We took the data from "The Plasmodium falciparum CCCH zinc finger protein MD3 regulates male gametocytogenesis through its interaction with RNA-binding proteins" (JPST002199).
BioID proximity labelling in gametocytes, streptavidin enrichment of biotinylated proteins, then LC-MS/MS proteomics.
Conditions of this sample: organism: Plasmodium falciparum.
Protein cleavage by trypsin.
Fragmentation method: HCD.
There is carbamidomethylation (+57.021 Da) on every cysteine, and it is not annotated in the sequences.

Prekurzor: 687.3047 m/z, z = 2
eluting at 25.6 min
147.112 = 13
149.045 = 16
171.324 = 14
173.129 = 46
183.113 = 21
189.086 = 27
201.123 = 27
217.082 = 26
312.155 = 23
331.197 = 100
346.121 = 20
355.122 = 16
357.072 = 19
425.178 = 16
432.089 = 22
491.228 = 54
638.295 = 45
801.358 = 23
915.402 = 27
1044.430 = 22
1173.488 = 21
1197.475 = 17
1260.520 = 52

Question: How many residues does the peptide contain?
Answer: The peptide is 11 residues long.

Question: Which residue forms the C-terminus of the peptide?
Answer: Lysine, written K.

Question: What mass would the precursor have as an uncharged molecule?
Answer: 1372.595 Da; that is (m/z − 1.00728) times 2.

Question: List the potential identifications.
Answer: ISEENYFCPSK
Confidence in the match: very high, 99%

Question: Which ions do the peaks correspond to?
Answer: 147.11 [y(1)], 331.20 [y(3)], 491.23 [y(4)], 638.30 [y(5)], 801.36 [y(6)], 915.40 [y(7)], 1173.49 [y(9)], 1260.52 [y(10)], 201.12 [b(2)], 183.11 [b(2)-18], 312.16 [b(3)-18], 173.13 [a(2)], 189.09 [internal-SE-28], 217.08 [internal-SE], 425.18 [internal-NYF]

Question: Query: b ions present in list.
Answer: b2.

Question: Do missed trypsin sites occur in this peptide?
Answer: There are none.

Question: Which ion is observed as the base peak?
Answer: m/z 331.197 is identified as y(3), representing the last 3 residues (PSK), charge 1+.

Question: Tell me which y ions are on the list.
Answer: y1, y3, y4, y5, y6, y7, y9 and y10.